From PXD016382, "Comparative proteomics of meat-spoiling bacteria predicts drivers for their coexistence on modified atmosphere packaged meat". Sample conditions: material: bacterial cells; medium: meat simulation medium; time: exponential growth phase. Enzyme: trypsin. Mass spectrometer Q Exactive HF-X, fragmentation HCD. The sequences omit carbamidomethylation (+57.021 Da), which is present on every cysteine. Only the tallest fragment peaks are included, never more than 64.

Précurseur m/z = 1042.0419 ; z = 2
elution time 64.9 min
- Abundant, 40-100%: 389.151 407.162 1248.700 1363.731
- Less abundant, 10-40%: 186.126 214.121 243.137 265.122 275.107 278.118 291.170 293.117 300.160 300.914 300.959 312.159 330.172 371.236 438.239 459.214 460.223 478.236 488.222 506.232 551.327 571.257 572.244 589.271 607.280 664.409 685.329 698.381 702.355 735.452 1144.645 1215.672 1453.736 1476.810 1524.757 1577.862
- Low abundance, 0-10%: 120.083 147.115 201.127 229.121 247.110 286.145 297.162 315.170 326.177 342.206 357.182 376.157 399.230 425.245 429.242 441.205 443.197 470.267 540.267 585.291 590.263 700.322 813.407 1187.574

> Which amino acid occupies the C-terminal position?
K, that is, lysine.

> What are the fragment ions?
* 120.083 = imm F
* 147.115 = y1
* 186.126 = int NV-CO
* 201.127 = int VT
* 214.121 = int NV
* 229.121 = int LD
* 265.122 = a2
* 275.107 = b2-H2O
* 278.118 = int YN
* 286.145 = int PTS
* 291.170 = y3
* 293.117 = b2
* 297.162 = int NVT-H2O
* 300.160 = int EVA
* 312.159 = int TLD-H2O
* 315.170 = int NVT
* 326.177 = int LDP
* 330.172 = int TLD
* 389.151 = b3-H2O
* 407.162 = b3
* 429.242 = int VTLD
* 438.239 = y4
* 478.236 = a4
* 488.222 = b4-H2O
* 506.232 = b4
* 551.327 = y5
* 589.271 = b5-H2O
* 607.280 = b5
* 664.409 = y6
* 702.355 = b6-H2O
* 735.452 = y7
* 1248.700 = y12
* 1363.731 = y13
* 1476.810 = y14
* 1577.862 = y15

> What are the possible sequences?
EYNVTLDPTSEVAILFGSK (good, 90%)

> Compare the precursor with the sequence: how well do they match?
A theoretical m/z of 1042.0333 puts the error at +8.2 ppm.

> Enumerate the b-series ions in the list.
b2, b3, b4 and b5.

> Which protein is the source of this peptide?
Pyridoxal phosphate-dependent aminotransferase (CNY62_01705, A0A1D2LZ97, Brochothrix thermosphacta), residues 84 to 102 (not unique: other genes encoding it, 1).